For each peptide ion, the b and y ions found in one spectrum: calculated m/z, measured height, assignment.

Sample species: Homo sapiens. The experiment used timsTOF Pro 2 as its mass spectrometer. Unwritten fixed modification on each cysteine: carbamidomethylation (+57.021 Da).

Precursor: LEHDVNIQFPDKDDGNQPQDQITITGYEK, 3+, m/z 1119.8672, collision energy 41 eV
"495.220","60" [b4]
"594.288","72" [b5]
"597.288","63" [y5]
"811.420","67" [y7]
"821.415","40" [b7]
"833.889","97" [b14 2+]
"949.474","84" [b8]
"983.451","32" [b17 2+]
"1052.562","46" [y9]
"1096.542","62" [b9]
"1131.530","55" [y20 2+]
"1153.520","100" [b20 2+]
"1392.701","81" [y12]

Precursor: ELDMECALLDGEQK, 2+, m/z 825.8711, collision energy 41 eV
"358.161","54" [b3]
"404.214","23" [y3]
"461.235","41" [y4]
"489.201","68" [b4]
"576.262","100" [y5]
"618.244","30" [b5]
"689.346","61" [y6]
"778.275","7" [b6]
"802.430","18" [y7]
"849.312","30" [b7]
"873.468","49" [y8]
"962.396","36" [b8]
"1033.498","38" [y9]
"1162.541","31" [y10]
"1293.581","38" [y11]
"1408.608","26" [y12]

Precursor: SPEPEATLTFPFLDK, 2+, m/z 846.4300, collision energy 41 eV
"262.140","70" [y2]
"314.135","53" [b3]
"375.224","45" [y3]
"411.187","72" [b4]
"522.292","15" [y4]
"540.230","56" [b5]
"611.267","98" [b6]
"619.345","100" [y5]
"766.413","77" [y6]
"867.461","55" [y7]
"926.447","43" [b9]
"980.545","62" [y8]
"1081.593","40" [y9]
"1152.630","44" [y10]
"1281.672","73" [y11]
"1378.725","30" [y12]

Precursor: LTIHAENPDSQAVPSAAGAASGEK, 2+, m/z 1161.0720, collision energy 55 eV
"215.139","56" [b2]
"333.177","72" [y3]
"420.209","48" [y4]
"465.282","92" [b4]
"536.319","98" [b5]
"619.305","34" [y7]
"665.362","42" [b6]
"690.342","48" [y8]
"779.405","100" [b7]
"848.411","56" [y10]
"945.464","41" [y11]
"991.484","52" [b9]
"1044.532","93" [y12]
"1115.569","31" [y13]
"1277.612","79" [b12]
"1376.680","74" [b13]
"1542.740","30" [y17]

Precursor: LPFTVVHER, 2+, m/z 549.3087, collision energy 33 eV
"304.162","18" [y2]
"358.213","28" [b3]
"441.220","5" [y3]
"459.260","23" [b4]
"540.289","18" [y4]
"639.357","100" [y5]
"740.405","93" [y6]
"794.456","17" [b7]
"887.473","59" [y7]
"984.526","6" [y8]

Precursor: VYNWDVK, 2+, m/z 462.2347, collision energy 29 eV
"361.208","62" [y3]
"547.287","54" [y4]
"661.330","100" [y5]
"678.288","64" [b5]
"824.394","43" [y6]

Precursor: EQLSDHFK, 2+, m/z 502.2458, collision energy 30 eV
"258.108","41" [b2]
"294.181","56" [y2]
"431.240","51" [y3]
"546.267","83" [y4]
"573.251","62" [b5]
"633.299","86" [y5]
"710.310","21" [b6]
"746.383","100" [y6]
"874.442","26" [y7]

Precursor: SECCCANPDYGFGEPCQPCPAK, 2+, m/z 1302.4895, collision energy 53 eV
"315.203","98" [y3]
"475.233","100" [y4]
"572.286","26" [y5]
"697.174","78" [b5]
"882.254","43" [b7]
"957.428","31" [y8]
"1347.582","40" [y12]

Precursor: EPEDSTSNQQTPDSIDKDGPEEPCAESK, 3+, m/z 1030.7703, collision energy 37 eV
"558.204","6" [b5]
"673.798","86" [y12 2+]
"691.308","97" [y6]
"937.410","44" [y17 2+]
"994.422","100" [b18 2+]
"1103.467","44" [y10]

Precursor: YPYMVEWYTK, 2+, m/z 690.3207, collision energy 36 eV
"261.123","100" [b2]
"597.303","49" [y4]
"726.346","35" [y5]
"783.338","41" [b6]
"825.414","51" [y6]
"956.455","46" [y7]
"1119.518","96" [y8]
"1216.571","31" [y9]

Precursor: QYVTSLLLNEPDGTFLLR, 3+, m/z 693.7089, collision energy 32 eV
"391.198","64" [b3]
"401.287","71" [y3]
"459.756","78" [y8 2+]
"548.355","77" [y4]
"649.403","44" [y5]
"706.425","26" [y6]
"821.452","28" [y7]
"918.504","100" [y8]
"918.529","91" [b8]
"1047.547","41" [y9]
"1161.590","52" [y10]
"1161.615","68" [b10]

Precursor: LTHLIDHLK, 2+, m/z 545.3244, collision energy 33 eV
"260.197","91" [y2]
"352.198","98" [b3]
"397.256","93" [y3]
"465.282","91" [b4]
"512.283","94" [y4]
"578.366","45" [b5]
"625.367","89" [y5]
"693.393","100" [b6]
"738.451","97" [y6]
"830.452","77" [b7]
"875.510","75" [y7]
"976.557","59" [y8]